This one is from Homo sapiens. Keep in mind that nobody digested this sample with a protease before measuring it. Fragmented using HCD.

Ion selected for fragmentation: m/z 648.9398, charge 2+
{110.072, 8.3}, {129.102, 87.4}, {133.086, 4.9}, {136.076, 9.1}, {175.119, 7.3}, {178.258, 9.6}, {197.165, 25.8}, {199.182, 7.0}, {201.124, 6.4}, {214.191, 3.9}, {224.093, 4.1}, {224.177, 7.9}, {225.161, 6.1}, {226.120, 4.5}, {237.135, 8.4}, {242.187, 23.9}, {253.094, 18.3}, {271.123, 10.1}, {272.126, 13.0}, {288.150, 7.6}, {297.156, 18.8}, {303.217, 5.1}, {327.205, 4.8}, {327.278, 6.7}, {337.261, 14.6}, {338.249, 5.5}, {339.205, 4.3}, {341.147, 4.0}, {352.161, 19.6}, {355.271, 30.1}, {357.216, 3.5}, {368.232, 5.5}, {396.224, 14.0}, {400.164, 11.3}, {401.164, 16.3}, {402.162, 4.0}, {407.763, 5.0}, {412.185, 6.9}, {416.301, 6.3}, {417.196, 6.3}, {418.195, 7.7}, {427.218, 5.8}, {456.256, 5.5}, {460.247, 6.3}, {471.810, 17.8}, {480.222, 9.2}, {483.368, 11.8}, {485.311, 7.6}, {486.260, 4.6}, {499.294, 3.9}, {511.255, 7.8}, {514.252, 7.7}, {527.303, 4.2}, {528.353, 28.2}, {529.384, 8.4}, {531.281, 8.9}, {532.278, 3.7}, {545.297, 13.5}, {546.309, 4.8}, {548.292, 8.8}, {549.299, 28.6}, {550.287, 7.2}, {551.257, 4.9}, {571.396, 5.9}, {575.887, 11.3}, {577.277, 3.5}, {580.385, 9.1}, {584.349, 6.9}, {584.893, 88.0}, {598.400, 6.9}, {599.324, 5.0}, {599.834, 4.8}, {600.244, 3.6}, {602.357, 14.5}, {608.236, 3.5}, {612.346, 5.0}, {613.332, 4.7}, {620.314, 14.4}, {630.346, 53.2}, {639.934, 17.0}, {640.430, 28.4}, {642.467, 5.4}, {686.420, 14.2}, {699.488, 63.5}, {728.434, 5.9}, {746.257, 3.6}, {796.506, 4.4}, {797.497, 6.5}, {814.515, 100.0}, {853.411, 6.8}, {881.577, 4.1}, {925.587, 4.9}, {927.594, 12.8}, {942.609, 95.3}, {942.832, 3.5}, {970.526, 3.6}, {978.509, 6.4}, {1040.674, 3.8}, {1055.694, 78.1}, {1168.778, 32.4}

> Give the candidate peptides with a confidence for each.
KLIKDGLIIRK
Estimated confidence: 0.99

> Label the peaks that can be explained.
y1-H2O 129.102
a2 214.191
b2-H2O 224.177
b2-NH3 225.161
b2 242.187
y2 303.217
a3 327.278
b3-H2O 337.261
b3-NH3 338.249
b3 355.271
IKD internal 357.216
y7 2+ 407.763
y3 416.301
y8 2+ 471.810
b4 483.368
y9 2+ 528.353
y4 529.384
b10 2+ 575.887
b5-H2O 580.385
y10 2+ 584.893
b5 598.400
p-H2O 2+ 639.934
p-NH3 2+ 640.430
y5 642.467
y6 699.488
y7-H2O 796.506
y7-NH3 797.497
y7 814.515
b8 881.577
y8-NH3 925.587
y8 942.609
y9 1055.694
y10 1168.778

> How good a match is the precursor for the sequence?
Referenced to the computed m/z of 648.9399, the error is -0.2 ppm.